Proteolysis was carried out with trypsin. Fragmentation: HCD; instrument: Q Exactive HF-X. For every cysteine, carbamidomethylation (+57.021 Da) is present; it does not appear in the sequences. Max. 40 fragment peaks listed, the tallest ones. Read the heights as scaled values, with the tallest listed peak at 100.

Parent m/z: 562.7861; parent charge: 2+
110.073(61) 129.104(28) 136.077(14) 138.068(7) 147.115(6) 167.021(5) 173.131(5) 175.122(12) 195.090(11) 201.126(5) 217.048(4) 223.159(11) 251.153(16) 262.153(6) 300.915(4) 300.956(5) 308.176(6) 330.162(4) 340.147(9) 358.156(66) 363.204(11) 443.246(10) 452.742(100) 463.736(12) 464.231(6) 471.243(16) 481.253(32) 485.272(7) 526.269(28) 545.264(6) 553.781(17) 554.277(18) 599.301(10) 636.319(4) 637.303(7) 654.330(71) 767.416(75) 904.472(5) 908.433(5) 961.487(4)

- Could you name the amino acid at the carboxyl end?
  Arginine, symbol R.

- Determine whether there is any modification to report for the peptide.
  No reportable modification.

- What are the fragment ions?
  - 175.122: y1
- 262.153: y2
- 363.204: y3
- 526.269: y4
- 654.330: y5
- 767.416: y6
- 904.472: y7
- 452.742: y7++
- 481.253: y8++
- 358.156: b3
- 471.243: b4
- 599.301: b5
- 636.319: y5-H2O
- 637.303: y5-NH3
- 340.147: b3-H2O
- 330.162: a3
- 443.246: a4
- 553.781: precursor-H2O++
- 554.277: precursor-NH3++
- 195.090: internal-GH
- 223.159: internal-HL-CO
- 251.153: internal-HL
- 308.176: internal-GHL
- 110.073: Imm-H
- 136.077: Imm-Y

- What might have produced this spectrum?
  YGHLQYTSR
Certainty: 99%

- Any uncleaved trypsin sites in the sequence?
  No.

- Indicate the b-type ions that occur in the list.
  b3, b4 and b5.